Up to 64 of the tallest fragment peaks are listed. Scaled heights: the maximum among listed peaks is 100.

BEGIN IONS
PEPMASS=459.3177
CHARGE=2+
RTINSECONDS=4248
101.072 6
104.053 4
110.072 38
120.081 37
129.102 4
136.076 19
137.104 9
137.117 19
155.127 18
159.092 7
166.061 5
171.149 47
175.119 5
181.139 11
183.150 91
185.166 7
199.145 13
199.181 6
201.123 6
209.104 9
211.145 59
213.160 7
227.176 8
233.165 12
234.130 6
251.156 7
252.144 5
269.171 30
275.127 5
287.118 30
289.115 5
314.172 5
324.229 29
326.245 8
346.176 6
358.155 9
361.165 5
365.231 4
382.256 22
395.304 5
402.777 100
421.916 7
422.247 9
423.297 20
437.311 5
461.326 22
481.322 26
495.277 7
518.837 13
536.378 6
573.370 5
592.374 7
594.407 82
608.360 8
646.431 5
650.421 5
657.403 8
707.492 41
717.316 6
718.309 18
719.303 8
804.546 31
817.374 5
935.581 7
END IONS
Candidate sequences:
- IPILVINK(+8.01) (prob. 99%)
Modified residues: a heavy SILAC label on K8; Matched intensity: 58%; Precursor neutral mass: 916.621 Da; Residues the ladder does not order: none
Fragment annotation: y(1)-H2O at 137.117, y(1) at 155.127, a(2) at 183.150, internal LV-CO at 185.166, internal IL-CO at 199.181, b(2) at 211.145, internal LV at 213.160, internal IL at 227.176, y(2)-NH3 at 252.144, y(2) at 269.171, b(3) at 324.229, internal ILV at 326.245, y(3)-NH3 at 365.231, y(3) at 382.256, y(7)++ at 402.777, internal PILV at 423.297, b(4) at 437.311, y(4) at 481.322, b(5) at 536.378, y(5) at 594.407, internal PILVIN at 650.421, y(6) at 707.492, y(7) at 804.546

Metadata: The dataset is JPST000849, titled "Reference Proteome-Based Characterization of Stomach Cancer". Species: Homo sapiens. Recorded for this sample: strain: SNU-1; material: cells; health: stomach cancer; fraction: fraction 7. Proteins were digested with trypsin. Measured on Q Exactive (HCD).